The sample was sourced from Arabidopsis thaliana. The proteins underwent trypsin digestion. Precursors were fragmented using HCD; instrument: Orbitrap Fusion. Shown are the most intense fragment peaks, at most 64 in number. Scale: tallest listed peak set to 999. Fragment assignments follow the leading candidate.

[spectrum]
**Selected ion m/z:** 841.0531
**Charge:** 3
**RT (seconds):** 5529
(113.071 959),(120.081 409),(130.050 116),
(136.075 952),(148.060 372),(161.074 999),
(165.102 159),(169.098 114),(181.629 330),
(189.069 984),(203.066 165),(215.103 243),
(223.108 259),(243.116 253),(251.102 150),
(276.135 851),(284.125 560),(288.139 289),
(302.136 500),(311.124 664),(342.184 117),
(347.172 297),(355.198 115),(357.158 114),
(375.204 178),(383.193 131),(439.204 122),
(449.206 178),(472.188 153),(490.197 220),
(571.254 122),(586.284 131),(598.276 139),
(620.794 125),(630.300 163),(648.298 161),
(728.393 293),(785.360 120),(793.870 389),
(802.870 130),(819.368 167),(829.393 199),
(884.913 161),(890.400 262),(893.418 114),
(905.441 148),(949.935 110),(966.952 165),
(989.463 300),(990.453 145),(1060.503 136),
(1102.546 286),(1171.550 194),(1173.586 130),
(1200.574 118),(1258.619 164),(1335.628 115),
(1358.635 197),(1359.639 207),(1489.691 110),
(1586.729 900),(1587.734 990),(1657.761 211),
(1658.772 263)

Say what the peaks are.
120.081 is immonium F, 130.050 is y1-H2O, 136.075 is immonium Y, 148.060 is y1, 161.074 is a2, 169.098 is int. AP, 189.069 is b2, 203.066 is int. DS, 215.103 is int. VD, 223.108 is int. SY-CO, 251.102 is int. SY, 276.135 is int. FQ, 284.125 is int. VDS-H2O, 288.139 is b3, 302.136 is int. VDS, 311.124 is y2, 347.172 is int. FQA, 357.158 is int. APMG, 375.204 is int. VFQ, 449.206 is int. DSVF, 472.188 is b5-H2O, 490.197 is b5, 571.254 is b6-H2O, 598.276 is y5, 793.870 is y15++, 829.393 is y16++, 884.913 is y17-NH3++, 893.418 is y17++, 905.441 is y8, 966.952 is y18++, 1200.574 is y11, 1358.635 is y13, 1359.639 is y13 iso1, 1489.691 is y14, 1586.729 is y15, 1587.734 is y15 iso1, 1657.761 is y16, 1658.772 is y16 iso1

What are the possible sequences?
GMVDSVFQAPMGTGTHHAVLSSYE
Estimated probability: 0.99